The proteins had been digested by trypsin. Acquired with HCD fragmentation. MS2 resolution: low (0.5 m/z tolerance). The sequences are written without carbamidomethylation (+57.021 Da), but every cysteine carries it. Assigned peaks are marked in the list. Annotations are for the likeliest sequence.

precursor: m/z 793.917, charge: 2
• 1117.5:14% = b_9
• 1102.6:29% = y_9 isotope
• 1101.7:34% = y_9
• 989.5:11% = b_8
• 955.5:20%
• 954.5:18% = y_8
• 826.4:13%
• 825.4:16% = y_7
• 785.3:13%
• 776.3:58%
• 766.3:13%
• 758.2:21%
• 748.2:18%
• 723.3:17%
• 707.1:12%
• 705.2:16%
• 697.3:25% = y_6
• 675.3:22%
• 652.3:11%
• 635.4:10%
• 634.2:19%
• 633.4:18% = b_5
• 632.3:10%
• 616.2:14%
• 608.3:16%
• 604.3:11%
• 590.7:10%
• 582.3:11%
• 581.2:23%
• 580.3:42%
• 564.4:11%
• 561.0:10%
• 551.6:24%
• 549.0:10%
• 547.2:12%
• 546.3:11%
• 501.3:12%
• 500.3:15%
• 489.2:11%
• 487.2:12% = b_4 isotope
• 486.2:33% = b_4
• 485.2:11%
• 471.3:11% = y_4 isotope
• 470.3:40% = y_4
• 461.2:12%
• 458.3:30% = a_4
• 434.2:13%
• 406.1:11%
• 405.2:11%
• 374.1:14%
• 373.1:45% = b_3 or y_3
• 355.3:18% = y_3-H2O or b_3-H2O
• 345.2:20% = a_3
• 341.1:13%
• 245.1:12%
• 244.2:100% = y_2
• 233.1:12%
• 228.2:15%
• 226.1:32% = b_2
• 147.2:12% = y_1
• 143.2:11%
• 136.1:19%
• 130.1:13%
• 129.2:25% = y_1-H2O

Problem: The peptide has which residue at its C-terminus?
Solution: K = lysine.

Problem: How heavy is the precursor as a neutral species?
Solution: 1585.819 Da, from (m/z − 1.00728) × 2.

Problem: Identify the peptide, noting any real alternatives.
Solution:
1. (-17.03)-QNFIFEKVQPEPK, secure

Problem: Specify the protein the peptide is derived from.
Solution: Beta-galactosidase (GLB1L2, A0A8D0TY58), residues 37 to 49.

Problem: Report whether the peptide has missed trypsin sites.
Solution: 1, on the C-terminal side of K7.